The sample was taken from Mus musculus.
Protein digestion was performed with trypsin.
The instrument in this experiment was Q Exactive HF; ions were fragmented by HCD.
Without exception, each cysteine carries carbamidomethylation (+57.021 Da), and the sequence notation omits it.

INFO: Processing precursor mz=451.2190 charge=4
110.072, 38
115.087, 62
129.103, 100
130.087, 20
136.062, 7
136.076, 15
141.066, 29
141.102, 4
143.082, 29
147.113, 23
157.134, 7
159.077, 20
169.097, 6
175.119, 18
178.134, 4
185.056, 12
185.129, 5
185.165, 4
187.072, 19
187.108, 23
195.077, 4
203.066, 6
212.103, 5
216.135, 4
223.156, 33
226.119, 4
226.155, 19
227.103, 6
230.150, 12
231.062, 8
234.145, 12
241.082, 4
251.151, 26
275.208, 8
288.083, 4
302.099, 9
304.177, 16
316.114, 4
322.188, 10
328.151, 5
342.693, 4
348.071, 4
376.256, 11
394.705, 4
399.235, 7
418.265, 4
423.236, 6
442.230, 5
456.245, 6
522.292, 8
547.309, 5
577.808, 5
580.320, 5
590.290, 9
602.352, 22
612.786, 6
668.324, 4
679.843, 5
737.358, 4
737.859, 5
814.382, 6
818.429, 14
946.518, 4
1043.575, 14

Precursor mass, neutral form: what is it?
Evaluating 4 × (m/z − 1.00728) gives 1800.847 Da.

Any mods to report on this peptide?
Nope.

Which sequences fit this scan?
AAADDGEEPKSEPETKK (prob. 0.99)

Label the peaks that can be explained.
- a2, 115.087
- y1-H2O, 129.103
- y1-NH3, 130.087
- b2, 143.082
- y1, 147.113
- y2, 275.208
- internal DDG, 288.083
- internal ADD, 302.099
- internal GEE, 316.114
- internal PET, 328.151
- y3, 376.256
- internal EPKS, 442.230
- internal PETK, 456.245
- y9++, 522.292
- y10-H2O++, 577.808
- y5, 602.352
- internal PKSEPE, 668.324
- y12++, 679.843
- y13++, 737.358
- y13++ M+1, 737.859
- y7, 818.429
- y8, 946.518
- y9, 1043.575

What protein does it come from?
DNA repair nuclease/redox regulator APEX1 (Apex1, P28352), residues 8 to 24.

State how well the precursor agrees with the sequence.
Compared with the calculated m/z (451.2167), the error amounts to +5.1 ppm.

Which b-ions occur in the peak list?
b2.

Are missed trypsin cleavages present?
Number missed: 2, directly after K10 and K16.